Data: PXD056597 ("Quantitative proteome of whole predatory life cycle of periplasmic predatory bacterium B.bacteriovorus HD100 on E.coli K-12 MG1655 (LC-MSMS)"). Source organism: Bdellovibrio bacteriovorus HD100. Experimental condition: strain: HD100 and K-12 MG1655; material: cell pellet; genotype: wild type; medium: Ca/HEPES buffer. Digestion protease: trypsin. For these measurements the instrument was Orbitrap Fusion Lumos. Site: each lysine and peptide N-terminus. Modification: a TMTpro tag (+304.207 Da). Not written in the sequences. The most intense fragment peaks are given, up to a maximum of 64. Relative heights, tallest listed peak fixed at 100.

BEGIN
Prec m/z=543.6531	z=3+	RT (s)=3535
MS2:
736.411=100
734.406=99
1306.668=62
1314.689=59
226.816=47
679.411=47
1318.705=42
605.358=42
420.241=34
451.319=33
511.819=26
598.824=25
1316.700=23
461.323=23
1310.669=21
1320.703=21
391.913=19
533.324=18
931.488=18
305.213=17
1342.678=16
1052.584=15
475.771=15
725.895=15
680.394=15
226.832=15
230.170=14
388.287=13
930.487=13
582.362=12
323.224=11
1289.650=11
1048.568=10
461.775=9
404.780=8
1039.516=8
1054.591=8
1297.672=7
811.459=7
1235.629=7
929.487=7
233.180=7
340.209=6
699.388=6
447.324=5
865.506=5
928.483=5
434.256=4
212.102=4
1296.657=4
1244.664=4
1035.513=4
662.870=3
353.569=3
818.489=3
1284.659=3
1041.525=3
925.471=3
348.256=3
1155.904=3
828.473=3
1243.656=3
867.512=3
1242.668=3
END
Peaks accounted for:
  305.213 cleaved tag
  340.209 y3 2+
  420.241 b1
  451.319 y1
  475.771 b5 2+
  533.324 b2
  582.362 y2
  605.358 y7 2+
  679.411 y3
  680.394 b3
  818.489 y4-NH3
Potential peptides:
  DIFNRPMK (0.99)
Molecular formula: C61[13C]14H123N15[15N]4O18S
Calculated monoisotopic mass: 1627.9365 Da
Precursor error: +0.6 ppm
Intensity explained: 22%
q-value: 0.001
Organism: Bdellovibrio bacteriovorus
Neutral mass: 1627.937 Da